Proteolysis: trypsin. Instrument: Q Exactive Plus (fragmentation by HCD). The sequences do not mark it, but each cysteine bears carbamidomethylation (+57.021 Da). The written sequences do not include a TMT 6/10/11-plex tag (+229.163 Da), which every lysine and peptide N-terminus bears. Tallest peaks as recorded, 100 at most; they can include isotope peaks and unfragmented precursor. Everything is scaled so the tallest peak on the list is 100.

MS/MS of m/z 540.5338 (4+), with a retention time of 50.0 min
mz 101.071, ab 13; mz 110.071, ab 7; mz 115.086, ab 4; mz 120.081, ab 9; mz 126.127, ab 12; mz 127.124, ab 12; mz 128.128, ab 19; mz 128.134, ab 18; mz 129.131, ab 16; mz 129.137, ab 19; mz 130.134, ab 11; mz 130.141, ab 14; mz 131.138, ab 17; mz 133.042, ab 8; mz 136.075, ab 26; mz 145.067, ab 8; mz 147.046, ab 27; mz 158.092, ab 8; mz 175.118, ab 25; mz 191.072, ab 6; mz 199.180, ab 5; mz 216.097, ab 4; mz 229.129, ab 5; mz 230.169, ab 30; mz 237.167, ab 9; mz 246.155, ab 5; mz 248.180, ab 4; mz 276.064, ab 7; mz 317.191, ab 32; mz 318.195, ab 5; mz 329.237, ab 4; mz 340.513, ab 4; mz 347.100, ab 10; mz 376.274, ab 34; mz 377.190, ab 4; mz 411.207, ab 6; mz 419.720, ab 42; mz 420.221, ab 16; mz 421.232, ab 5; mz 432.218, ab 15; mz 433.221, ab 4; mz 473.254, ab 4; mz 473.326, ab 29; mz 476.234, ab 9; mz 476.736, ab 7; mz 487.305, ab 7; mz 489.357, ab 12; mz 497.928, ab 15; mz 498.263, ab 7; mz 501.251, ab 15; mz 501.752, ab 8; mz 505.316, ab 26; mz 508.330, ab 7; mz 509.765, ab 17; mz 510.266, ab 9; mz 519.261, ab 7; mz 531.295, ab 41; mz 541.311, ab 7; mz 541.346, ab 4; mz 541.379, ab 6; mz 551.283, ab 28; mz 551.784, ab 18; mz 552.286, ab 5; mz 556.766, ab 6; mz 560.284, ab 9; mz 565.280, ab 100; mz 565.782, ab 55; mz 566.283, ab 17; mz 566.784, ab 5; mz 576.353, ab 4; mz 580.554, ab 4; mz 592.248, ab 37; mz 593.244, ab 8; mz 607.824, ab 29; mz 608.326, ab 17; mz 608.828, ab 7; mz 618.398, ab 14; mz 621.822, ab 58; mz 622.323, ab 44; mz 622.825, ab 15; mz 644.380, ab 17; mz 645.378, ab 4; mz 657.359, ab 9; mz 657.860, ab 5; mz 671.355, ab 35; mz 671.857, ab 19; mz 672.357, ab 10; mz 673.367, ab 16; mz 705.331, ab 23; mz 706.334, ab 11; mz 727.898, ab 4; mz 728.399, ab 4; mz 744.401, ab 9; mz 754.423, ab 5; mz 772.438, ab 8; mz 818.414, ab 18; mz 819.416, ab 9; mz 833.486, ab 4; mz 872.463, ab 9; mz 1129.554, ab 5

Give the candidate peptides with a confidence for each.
{"AHREDYQLVILCDAAR": 0.99}

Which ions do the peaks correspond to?
101.071  imm(Q)
110.071  imm(H)
126.127  tag reporter
127.124  tag reporter
128.128  tag reporter
128.134  tag reporter
129.131  tag reporter
129.137  tag reporter
130.134  tag reporter
130.141  tag reporter
131.138  tag reporter
133.042  imm(C(cam))
136.075  imm(Y)
158.092  y1-NH3+
175.118  y1+
229.129  y2-NH3+
230.169  cleaved tag
246.155  y2+
276.064  internal-CD
317.191  y3+
318.195  y3+ isotope
347.100  internal-CDA
377.190  b7+++
411.207  b5-NH3++
419.720  b5++
420.221  b5++ isotope
432.218  y4+
433.221  y4+ isotope
501.251  b6++
501.752  b6++ isotope
556.766  b7-NH3++
565.280  b7++
565.782  b7++ isotope
566.283  b7++ 2nd isotope
566.784  b7++ 3rd isotope
576.353  b3-H2O+
592.248  y5+
621.822  b8++
622.323  b8++ isotope
622.825  b8++ 2nd isotope
671.355  b9++
671.857  b9++ isotope
672.357  b9++ 2nd isotope
705.331  y6+
706.334  y6+ isotope
727.898  b10++
728.399  b10++ isotope
818.414  y7+
819.416  y7+ isotope
1129.554  b7+

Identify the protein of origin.
E3 ubiquitin-protein ligase RNF213 (Rnf213, E9Q555), residues 1881 to 1896.

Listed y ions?
y1, y2, y3, y4, y5, y6 and y7.

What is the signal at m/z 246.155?
The signal at m/z 246.155 corresponds to y2+, namely the last 2 residues (AR), charge 1+.

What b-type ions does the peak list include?
b5, b6, b7, b8, b9 and b10.